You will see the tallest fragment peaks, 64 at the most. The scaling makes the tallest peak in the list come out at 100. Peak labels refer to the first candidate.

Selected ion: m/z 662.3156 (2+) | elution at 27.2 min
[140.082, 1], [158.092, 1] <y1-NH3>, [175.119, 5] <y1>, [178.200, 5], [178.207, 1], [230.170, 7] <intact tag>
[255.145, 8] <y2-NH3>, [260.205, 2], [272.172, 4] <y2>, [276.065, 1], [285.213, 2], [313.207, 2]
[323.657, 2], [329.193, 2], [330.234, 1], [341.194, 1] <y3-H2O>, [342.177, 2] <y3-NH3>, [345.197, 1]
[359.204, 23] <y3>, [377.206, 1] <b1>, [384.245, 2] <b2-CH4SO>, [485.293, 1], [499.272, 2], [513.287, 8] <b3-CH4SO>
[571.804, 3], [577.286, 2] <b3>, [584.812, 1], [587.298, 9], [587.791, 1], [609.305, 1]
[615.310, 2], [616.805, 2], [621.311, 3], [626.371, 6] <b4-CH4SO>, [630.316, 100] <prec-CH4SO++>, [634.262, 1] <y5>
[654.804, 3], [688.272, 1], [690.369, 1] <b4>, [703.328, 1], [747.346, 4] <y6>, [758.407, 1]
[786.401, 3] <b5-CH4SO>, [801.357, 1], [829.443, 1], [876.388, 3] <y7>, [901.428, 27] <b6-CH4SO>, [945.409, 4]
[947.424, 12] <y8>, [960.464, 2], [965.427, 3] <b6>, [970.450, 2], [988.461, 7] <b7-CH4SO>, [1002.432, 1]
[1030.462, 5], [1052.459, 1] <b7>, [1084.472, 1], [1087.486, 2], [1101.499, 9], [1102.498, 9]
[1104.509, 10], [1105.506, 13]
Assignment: [+229.1629]-M[+15.9949]AELC[+57.0215]DSPR (confident, 99%)
Modifications: a TMT 6/10/11-plex tag on the N-terminus, oxidation on M1 and carbamidomethylation on C5 | Formula: C50[13C]4H91N14[15N]O19S2 | Precursor error: +0.4 ppm | Intensity explained: 68% | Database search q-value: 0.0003 | Neutral mass: 1322.617 Da | Order taken from the database: C5-D6

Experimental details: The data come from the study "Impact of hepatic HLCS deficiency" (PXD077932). Sample species: Mus musculus. Experimental condition: run type: fraction series; material: liver; genotype: Hlcs floxed; time: 24 h fasted; tmt mix: eGFP-injected control and iCre-injected Hlcs liver knockout; fraction: 3. Digestion of the proteins employed trypsin. How were the spectra acquired? On Orbitrap Fusion Lumos, using HCD.